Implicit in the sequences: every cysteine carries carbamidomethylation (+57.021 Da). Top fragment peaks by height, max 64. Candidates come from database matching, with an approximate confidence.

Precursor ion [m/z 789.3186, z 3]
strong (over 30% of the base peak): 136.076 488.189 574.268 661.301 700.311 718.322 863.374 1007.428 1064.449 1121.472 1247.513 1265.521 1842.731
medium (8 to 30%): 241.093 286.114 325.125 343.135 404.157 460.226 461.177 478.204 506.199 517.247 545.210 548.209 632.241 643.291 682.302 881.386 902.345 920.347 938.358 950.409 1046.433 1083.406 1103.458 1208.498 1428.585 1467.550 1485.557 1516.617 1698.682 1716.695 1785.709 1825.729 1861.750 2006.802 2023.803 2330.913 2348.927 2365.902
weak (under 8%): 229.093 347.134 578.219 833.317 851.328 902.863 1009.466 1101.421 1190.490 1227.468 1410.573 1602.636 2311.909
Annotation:
460.226: y6
517.247: y7
574.268: y8
661.301: y9
718.322: y10
881.386: y11
950.409: y12
1007.428: y13
1064.449: y14
1121.472: y15
1208.498: y16
1265.521: y17
1428.585: y18
1716.695: y22
2023.803: y25
229.093: b4
286.114: b5
343.135: b6
506.199: b7
851.328: b12
938.358: b13
1101.421: b14
1485.557: b20
643.291: y9-H2O
700.311: y10-H2O
863.374: y11-H2O
1046.433: y14-H2O
1103.458: y15-H2O
1190.490: y16-H2O
1247.513: y17-H2O
1410.573: y18-H2O
1698.682: y22-H2O
1785.709: y23-H2O
1842.731: y24-H2O
325.125: b6-H2O
488.189: b7-H2O
545.210: b8-H2O
632.241: b9-H2O
833.317: b12-H2O
920.347: b13-H2O
1083.406: b14-H2O
1227.468: b16-H2O
1467.550: b20-H2O
478.204: a7
241.093: GGGS[Dehydrated] internal
347.134: GGS[Dehydrated]Y internal
136.076: imm. Y
Best match: GGGGGGYGSGGSSYGSGGGS[Dehydrated]YGSGGGGGGGR (prob. 0.70); alternatively GGGGGGYGSGGSSYGSGGGSYGS[Dehydrated]GGGGGGGR (prob. 0.15)
Observed mass: 2364.934 Da

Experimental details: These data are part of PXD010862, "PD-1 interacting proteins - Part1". Sample from Mus musculus. Recorded for this sample: material: CD4+ effector T cells; extract: Strep-Tactin affinity purification of PD-1 complexes. Digest: trypsin. The peptides were measured on Orbitrap Fusion Lumos. The peak lists were processed by MaxQuant, which moves fragments of known charge to their 1+ m/z.